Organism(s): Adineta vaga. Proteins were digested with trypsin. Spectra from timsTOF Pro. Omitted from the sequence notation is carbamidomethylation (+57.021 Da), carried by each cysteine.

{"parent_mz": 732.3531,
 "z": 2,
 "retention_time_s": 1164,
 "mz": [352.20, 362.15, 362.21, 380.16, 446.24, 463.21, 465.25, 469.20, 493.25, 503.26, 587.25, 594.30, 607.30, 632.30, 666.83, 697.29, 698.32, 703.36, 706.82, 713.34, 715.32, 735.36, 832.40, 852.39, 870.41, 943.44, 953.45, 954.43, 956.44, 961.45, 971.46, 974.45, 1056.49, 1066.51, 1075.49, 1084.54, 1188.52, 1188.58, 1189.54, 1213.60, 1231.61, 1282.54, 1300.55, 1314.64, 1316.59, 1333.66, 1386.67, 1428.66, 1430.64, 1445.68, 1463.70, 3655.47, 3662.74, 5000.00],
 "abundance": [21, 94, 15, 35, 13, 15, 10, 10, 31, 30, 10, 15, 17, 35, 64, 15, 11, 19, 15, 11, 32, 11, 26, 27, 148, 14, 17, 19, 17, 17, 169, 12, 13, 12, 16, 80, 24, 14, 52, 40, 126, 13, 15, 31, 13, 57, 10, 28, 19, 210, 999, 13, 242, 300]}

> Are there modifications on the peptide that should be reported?
No, there is none to report.

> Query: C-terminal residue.
Lysine, K.

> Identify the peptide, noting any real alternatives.
MTFLTHTENNQK
Conf.: 99%

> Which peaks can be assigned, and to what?
1463.70	p
971.46	y8
870.41	y7
1231.61	y10
362.15	b3-H2O
1084.54	y9
666.83	y11^2+
1189.54	b10
1213.60	y10-H2O
632.30	y5
380.16	b3
715.32	y6-H2O
493.25	b4
1314.64	y11-H2O
503.26	y4
852.39	y7-H2O
832.40	b7
954.43	y8-NH3
961.45	b8
953.45	y8-H2O
607.30	y10-H2O^2+
1075.49	b9
594.30	b5
1300.55	b11-NH3
362.21	int. TFL
943.44	b8-H2O
713.34	b6-H2O
469.20	int. THTE
465.25	a4

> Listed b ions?
b3, b4, b5, b7, b8, b9 and b10.